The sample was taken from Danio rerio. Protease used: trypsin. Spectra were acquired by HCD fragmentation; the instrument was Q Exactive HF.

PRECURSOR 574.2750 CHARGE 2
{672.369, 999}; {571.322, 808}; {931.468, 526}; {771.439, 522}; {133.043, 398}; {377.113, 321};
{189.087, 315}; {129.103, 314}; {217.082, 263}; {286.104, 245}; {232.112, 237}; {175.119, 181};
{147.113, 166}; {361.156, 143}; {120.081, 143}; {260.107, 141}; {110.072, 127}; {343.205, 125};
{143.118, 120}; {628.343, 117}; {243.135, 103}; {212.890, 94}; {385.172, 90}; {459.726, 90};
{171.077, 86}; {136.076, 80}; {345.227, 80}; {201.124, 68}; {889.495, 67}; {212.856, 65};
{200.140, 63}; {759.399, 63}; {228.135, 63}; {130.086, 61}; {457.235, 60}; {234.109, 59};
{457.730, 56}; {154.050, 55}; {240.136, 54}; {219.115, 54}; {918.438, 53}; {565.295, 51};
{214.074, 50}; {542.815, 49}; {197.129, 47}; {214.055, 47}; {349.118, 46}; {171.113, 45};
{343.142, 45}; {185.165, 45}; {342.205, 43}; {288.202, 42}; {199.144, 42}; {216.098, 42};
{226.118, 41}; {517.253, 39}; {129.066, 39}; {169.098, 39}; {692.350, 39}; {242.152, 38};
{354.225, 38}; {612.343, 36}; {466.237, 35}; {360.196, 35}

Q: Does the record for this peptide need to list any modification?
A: Yes, the peptide is modified: carbamidomethylation on C3.

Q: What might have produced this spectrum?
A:
* SEC[Carbamidomethyl]VTPEAVR, probability 99%

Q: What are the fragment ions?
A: immonium C(cam) (133.043), AV-CO internal (143.118), AV internal (171.113), y1 (175.119), a2 (189.087), VT internal (201.124), b2 (217.082), C[Carbamidomethyl]V-CO internal (232.112), C[Carbamidomethyl]V internal (260.107), C[Carbamidomethyl]VT-H2O internal (343.142), y3 (345.227), a3 (349.118), C[Carbamidomethyl]VT internal (361.156), b3 (377.113), y8-NH3 2+ (457.730), y8 2+ (466.237), y5 (571.322), y6 (672.369), y7 (771.439), y8 (931.468)

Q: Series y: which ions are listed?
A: y1, y3, y5, y6, y7 and y8.

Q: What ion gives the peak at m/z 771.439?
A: Ion: y7. m/z: 771.439. Corresponds to the last 7 residues (VTPEAVR), charge 1+.

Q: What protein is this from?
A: Peroxisomal multifunctional enzyme type 2 (hsd17b4, Q8AYH1), residues 261 to 270.